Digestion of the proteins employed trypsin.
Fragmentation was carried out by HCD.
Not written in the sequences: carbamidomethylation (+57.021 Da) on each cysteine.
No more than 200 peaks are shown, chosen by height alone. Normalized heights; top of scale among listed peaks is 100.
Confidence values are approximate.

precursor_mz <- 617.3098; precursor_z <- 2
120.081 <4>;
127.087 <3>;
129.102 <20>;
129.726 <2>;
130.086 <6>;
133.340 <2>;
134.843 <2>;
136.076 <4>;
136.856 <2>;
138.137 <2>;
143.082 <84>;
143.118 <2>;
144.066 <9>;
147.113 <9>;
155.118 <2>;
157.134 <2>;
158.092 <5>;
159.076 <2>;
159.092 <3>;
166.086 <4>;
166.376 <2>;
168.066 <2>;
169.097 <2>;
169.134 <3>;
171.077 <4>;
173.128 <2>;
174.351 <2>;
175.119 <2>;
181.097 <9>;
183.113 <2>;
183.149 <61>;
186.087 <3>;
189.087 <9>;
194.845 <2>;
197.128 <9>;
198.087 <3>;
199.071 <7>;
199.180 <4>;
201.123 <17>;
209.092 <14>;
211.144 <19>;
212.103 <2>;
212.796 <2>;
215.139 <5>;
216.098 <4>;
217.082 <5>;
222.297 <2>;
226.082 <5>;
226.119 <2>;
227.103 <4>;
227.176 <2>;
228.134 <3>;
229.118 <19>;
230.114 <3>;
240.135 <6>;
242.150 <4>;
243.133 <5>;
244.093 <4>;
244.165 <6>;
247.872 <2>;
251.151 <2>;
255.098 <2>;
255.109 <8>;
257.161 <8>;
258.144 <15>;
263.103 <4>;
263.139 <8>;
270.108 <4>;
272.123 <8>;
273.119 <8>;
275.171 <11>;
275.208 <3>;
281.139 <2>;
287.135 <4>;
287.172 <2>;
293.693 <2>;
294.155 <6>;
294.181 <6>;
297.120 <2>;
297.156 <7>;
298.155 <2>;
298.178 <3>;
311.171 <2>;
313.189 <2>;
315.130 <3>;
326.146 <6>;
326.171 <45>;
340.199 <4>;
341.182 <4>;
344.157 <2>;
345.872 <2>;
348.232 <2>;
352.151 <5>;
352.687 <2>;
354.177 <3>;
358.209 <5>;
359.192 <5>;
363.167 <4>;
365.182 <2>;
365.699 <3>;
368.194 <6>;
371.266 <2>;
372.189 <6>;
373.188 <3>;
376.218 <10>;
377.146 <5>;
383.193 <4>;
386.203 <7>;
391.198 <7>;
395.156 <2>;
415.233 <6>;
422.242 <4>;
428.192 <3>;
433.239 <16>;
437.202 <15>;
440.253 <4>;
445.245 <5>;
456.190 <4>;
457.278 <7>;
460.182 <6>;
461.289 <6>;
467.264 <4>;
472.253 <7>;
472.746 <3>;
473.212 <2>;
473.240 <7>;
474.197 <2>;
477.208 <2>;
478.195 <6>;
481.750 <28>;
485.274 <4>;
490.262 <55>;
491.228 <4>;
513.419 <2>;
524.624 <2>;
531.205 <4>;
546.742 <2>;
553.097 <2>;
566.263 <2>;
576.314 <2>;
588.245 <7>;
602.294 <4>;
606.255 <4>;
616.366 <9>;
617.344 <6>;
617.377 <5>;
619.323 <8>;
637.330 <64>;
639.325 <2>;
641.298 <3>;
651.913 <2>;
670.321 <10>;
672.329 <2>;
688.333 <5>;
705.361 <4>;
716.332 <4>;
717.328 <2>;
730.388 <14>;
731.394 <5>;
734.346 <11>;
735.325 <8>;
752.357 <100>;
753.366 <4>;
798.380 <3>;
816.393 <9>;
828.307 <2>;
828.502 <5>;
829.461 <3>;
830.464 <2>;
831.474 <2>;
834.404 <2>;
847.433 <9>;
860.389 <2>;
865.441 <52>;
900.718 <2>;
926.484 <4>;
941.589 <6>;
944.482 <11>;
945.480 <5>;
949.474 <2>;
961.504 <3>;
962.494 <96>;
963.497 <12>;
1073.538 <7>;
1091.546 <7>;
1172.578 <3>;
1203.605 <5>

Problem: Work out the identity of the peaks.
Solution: 147.113 (y1), 275.171 (y2), 376.218 (y3), 433.239 (y4), 490.262 (y5), 637.330 (y6), 752.357 (y7), 865.441 (y8), 962.494 (y9), 481.750 (y9 2+), 1091.546 (y10), 143.082 (b1), 272.123 (b2), 129.102 (y1-H2O), 130.086 (y1-NH3), 257.161 (y2-H2O), 258.144 (y2-NH3), 358.209 (y3-H2O), 359.192 (y3-NH3), 415.233 (y4-H2O), 472.253 (y5-H2O), 473.240 (y5-NH3), 619.323 (y6-H2O), 734.346 (y7-H2O), 735.325 (y7-NH3), 847.433 (y8-H2O), 944.482 (y9-H2O), 472.746 (y9-H2O 2+), 341.182 (a3), 159.076 (int. GT), 183.149 (int. PL-CO), 198.087 (int. GGT-H2O), 201.123 (int. LD-CO), 209.092 (int. EP-H2O), 211.144 (int. PL), 212.103 (int. TQ-H2O), 216.098 (int. GGT), 227.103 (int. EP), 229.118 (int. LD), 230.114 (int. TQ), 263.103 (int. DF), 287.135 (int. GTQ), 326.171 (int. PLD), 344.157 (int. GGTQ), 363.167 (int. FGGT), 377.146 (int. DFGG), 120.081 (immonium F), 753.366 (y7 isotope), 945.480 (y9-H2O isotope), 963.497 (y9 isotope)

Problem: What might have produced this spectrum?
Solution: [Carbamyl]-VEPLDFGGTQK (confidence 99%)

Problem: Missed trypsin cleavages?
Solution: No site was missed.

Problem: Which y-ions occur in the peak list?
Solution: y1, y2, y3, y4, y5, y6, y7, y8, y9 and y10.

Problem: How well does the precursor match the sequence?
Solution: Theory gives m/z 617.3091; the error is then +1.1 ppm.